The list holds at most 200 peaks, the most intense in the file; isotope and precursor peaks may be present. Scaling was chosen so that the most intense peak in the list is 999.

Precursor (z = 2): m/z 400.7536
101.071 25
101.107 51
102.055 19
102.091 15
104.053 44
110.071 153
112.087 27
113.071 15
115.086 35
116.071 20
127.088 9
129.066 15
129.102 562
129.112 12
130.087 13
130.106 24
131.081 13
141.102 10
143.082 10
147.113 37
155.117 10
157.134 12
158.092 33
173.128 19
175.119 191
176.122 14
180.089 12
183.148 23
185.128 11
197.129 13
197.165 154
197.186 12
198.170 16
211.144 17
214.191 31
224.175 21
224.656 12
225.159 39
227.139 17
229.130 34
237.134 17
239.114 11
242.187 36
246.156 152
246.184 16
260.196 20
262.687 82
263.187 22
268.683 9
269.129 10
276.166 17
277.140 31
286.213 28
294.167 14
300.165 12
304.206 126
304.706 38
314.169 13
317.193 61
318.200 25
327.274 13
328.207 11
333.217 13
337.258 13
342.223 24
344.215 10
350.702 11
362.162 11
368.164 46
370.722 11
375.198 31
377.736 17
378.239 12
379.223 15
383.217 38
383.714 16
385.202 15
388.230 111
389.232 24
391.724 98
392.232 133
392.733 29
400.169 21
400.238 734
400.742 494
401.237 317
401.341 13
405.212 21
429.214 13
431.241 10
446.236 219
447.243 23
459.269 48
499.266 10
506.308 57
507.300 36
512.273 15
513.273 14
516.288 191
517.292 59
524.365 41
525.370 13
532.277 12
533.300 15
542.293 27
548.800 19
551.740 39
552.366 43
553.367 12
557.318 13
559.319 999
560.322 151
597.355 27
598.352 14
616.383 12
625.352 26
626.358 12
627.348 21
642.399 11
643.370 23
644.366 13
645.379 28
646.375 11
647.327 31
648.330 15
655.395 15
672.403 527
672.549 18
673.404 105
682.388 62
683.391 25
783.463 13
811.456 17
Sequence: KILAEAR - 0.99
Calculated mass: 799.4916 Da
Precursor error: +1.3 ppm
Matched intensity: 35%
Source protein: Lipoprotein (Amuc_0081, B2ULD7)
Location: 148-154
Measured neutral mass: 799.493 Da
Order not fixed by the main ion series: none
Assigned peaks: 175.12 is y1, 246.16 is y2, 375.20 is y3, 446.24 is y4, 559.32 is y5, 672.40 is y6, 242.19 is b2, 158.09 is y1-NH3, 229.13 is y2-NH3, 542.29 is y5-NH3, 224.18 is b2-H2O, 225.16 is b2-NH3, 337.26 is b3-H2O, 101.11 is a1, 214.19 is a2, 327.27 is a3, 157.13 is internal LA-CO, 185.13 is internal LA, 314.17 is internal LAE, 102.06 is imm(E), 112.09 is imm(R-NH3), 129.11 is imm(R), 176.12 is y1 isotope, 447.24 is y4 isotope, 560.32 is y5 isotope, 673.40 is y6 isotope

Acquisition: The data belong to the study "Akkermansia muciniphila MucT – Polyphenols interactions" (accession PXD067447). organism=Akkermansia muciniphila ATCC BAA-835. Conditions of this sample: strain: MucT (ATCC BAA-835); material: cells; medium: basal medium; treatment: vehicle control; time: 21 h. The peptides result from digestion with trypsin. MS/MS on Orbitrap Exploris 480, fragmentation by HCD.